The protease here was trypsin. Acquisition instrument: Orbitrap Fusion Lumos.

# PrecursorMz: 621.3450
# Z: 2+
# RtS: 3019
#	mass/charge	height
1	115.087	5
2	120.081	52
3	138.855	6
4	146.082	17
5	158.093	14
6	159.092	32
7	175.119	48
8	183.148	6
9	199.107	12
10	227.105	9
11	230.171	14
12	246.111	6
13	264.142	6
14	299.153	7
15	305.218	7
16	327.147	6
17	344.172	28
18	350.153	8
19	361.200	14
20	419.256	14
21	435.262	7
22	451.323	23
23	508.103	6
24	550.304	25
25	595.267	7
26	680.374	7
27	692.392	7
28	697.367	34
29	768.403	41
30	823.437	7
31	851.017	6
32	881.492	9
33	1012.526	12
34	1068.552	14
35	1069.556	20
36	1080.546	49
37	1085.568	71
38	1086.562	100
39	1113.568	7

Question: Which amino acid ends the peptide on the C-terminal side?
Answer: Arginine (R).

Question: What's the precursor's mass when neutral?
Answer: 1240.675 Da, found by subtracting 1.00728 from the m/z and multiplying the difference by 2.

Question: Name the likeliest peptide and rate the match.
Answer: (tmtpro)-NMFAIWR
P(correct): 0.99
Other possibilities: none found

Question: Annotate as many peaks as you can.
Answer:
- 175.119: y1
- 361.200: y2
- 692.392: y5
- 823.437: y6
- 419.256: b1
- 550.304: b2
- 697.367: b3
- 768.403: b4
- 881.492: b5
- 158.093: y1-NH3
- 344.172: y2-NH3
- 350.153: int MFA
- 120.081: F immonium
- 159.092: W immonium
- 305.218: whole tag